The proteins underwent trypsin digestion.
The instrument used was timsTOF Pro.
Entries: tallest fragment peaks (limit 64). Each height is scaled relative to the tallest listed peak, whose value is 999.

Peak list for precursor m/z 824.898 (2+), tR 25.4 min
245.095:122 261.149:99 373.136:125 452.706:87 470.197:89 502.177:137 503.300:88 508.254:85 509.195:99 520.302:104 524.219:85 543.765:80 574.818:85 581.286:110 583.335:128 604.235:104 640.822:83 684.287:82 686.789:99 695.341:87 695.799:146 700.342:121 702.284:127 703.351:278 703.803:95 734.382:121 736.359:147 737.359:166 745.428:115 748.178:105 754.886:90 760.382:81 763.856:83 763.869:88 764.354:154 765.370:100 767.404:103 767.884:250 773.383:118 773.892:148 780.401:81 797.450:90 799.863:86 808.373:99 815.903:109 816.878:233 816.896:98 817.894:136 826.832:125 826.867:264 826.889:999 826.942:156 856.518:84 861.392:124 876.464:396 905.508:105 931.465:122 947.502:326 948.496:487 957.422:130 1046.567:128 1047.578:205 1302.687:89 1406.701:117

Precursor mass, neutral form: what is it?
It comes to 1647.781 Da, via (m/z − 1.00728) × 2.

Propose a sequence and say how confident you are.
DQEETVAMKDNQLK [high, 99%]

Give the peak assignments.
373.136 b3, 502.177 b4, 684.287 b6-H2O, 686.789 b12-NH3^2, 702.284 b6, 703.351 y12^2, 745.428 y6, 815.903 p-H2O^2, 876.464 y7, 947.502 y8, 1046.567 y9